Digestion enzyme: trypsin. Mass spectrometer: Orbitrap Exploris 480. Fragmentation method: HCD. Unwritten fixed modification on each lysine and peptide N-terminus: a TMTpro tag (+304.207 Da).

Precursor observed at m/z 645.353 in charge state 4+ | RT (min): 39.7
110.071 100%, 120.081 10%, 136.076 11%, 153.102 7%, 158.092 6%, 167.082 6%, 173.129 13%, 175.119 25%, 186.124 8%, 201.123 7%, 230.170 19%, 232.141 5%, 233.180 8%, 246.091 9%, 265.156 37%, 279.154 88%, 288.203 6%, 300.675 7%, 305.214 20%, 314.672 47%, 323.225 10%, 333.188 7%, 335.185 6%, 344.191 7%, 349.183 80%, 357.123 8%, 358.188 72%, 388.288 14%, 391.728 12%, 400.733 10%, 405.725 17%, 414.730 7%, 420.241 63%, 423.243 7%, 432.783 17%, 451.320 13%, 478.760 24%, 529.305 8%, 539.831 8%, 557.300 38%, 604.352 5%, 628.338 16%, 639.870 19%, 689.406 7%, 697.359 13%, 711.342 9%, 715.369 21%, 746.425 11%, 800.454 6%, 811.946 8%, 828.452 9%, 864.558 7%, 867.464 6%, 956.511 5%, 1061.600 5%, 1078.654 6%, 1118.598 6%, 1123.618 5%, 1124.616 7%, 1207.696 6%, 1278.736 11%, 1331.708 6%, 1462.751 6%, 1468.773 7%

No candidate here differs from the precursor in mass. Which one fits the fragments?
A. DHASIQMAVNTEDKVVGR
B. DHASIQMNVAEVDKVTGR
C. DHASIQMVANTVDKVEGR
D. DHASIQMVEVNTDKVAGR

Candidate B. For the b and y ions, the match counts are 19 for A, 26 for B, 17 for C and 15 for D.

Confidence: 99%
Peak assignments:
110.071  imm H
158.092  y1-NH3
173.129  internal SI-CO
175.119  y1
201.123  internal SI
232.141  y2
246.091  internal MN
279.154  b2²⁺
305.214  cleaved tag
314.672  b3²⁺
333.188  y3
349.183  b4-H2O²⁺
358.188  b4²⁺
405.725  b5-H2O²⁺
414.730  b5²⁺
420.241  b1
432.783  y5²⁺
478.760  b6²⁺
529.305  a2
539.831  y7²⁺
557.300  b2
604.352  y8²⁺
628.338  b3
639.870  y9²⁺
689.406  y10²⁺
697.359  b4-H2O
715.369  b4
746.425  y11²⁺
800.454  a5
811.946  y12²⁺
828.452  b5
864.558  y5
867.464  y13-NH3²⁺
956.511  b6
1078.654  y7
1123.618  b15²⁺
1207.696  y8
1278.736  y9